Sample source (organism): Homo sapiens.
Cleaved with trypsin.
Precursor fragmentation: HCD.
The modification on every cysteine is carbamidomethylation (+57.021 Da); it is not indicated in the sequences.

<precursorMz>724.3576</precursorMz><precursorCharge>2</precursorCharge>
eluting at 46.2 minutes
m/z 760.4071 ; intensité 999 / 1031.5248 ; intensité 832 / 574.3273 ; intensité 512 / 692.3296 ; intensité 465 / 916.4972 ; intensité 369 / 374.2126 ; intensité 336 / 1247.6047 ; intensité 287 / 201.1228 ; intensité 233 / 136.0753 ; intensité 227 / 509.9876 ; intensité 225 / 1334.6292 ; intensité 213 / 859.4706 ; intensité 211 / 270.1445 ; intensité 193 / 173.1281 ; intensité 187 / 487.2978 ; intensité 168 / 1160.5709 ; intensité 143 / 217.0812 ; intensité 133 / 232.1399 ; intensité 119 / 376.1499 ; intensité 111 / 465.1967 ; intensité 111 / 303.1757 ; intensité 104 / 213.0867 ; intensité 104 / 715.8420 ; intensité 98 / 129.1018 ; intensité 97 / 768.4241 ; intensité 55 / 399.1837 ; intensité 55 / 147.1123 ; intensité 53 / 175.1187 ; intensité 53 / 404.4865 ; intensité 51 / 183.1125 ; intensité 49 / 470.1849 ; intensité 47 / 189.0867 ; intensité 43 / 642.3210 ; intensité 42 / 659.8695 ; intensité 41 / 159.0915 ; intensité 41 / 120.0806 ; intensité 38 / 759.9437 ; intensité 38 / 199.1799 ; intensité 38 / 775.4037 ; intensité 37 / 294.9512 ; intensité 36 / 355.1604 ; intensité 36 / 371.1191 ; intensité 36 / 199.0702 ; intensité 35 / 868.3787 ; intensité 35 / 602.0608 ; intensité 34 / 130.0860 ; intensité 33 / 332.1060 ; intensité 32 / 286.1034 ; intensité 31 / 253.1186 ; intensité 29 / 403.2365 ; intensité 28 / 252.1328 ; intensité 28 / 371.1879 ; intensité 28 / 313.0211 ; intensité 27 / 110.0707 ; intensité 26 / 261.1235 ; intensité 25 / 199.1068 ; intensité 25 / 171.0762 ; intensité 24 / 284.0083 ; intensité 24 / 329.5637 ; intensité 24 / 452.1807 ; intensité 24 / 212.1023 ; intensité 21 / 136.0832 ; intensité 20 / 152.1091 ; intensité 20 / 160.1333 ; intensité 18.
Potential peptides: {"ISSEN(+0.98)GVWSIAAGR": "99%"}
Mods: deamidation on N5; Formula: C62H98N18O22; Monoisotopic mass: 1446.7103 Da; Explained intensity: 69%; Source protein: Alsin (ALS2, Q96Q42); Position in protein: 606-619; Measured neutral mass: 1446.701 Da
Marked peaks:
m/z 760.4071 ; intensité 999 (y7) / 1031.5248 ; intensité 832 (y10) / 574.3273 ; intensité 512 (y6) / 692.3296 ; intensité 465 (unassigned) / 916.4972 ; intensité 369 (y9) / 374.2126 ; intensité 336 (y4) / 1247.6047 ; intensité 287 (y12) / 201.1228 ; intensité 233 (b2) / 136.0753 ; intensité 227 (unassigned) / 509.9876 ; intensité 225 (unassigned) / 1334.6292 ; intensité 213 (y13) / 859.4706 ; intensité 211 (y8) / 270.1445 ; intensité 193 (b3-H2O) / 173.1281 ; intensité 187 (a2) / 487.2978 ; intensité 168 (y5) / 1160.5709 ; intensité 143 (y11) / 217.0812 ; intensité 133 (int(SE)) / 232.1399 ; intensité 119 (y2) / 376.1499 ; intensité 111 (unassigned) / 465.1967 ; intensité 111 (unassigned) / 303.1757 ; intensité 104 (y3) / 213.0867 ; intensité 104 (unassigned) / 715.8420 ; intensité 98 (prec-NH3^2) / 129.1018 ; intensité 97 (unassigned) / 768.4241 ; intensité 55 (unassigned) / 399.1837 ; intensité 55 (b4-H2O) / 147.1123 ; intensité 53 (unassigned) / 175.1187 ; intensité 53 (y1) / 404.4865 ; intensité 51 (unassigned) / 183.1125 ; intensité 49 (b2-H2O) / 470.1849 ; intensité 47 (unassigned) / 189.0867 ; intensité 43 (int(SE-CO)) / 642.3210 ; intensité 42 (unassigned) / 659.8695 ; intensité 41 (unassigned) / 159.0915 ; intensité 41 (imm. W) / 120.0806 ; intensité 38 (unassigned) / 759.9437 ; intensité 38 (unassigned) / 199.1799 ; intensité 38 (unassigned) / 775.4037 ; intensité 37 (unassigned) / 294.9512 ; intensité 36 (unassigned) / 355.1604 ; intensité 36 (unassigned) / 371.1191 ; intensité 36 (unassigned) / 199.0702 ; intensité 35 (int(SE-H2O)) / 868.3787 ; intensité 35 (unassigned) / 602.0608 ; intensité 34 (unassigned) / 130.0860 ; intensité 33 (unassigned) / 332.1060 ; intensité 32 (int(SEN(+0.98))) / 286.1034 ; intensité 31 (unassigned) / 253.1186 ; intensité 29 (unassigned) / 403.2365 ; intensité 28 (unassigned) / 252.1328 ; intensité 28 (unassigned) / 371.1879 ; intensité 28 (unassigned) / 313.0211 ; intensité 27 (unassigned) / 110.0707 ; intensité 26 (unassigned) / 261.1235 ; intensité 25 (unassigned) / 199.1068 ; intensité 25 (unassigned) / 171.0762 ; intensité 24 (unassigned) / 284.0083 ; intensité 24 (unassigned) / 329.5637 ; intensité 24 (unassigned) / 452.1807 ; intensité 24 (unassigned) / 212.1023 ; intensité 21 (unassigned) / 136.0832 ; intensité 20 (unassigned) / 152.1091 ; intensité 20 (unassigned) / 160.1333 ; intensité 18 (unassigned).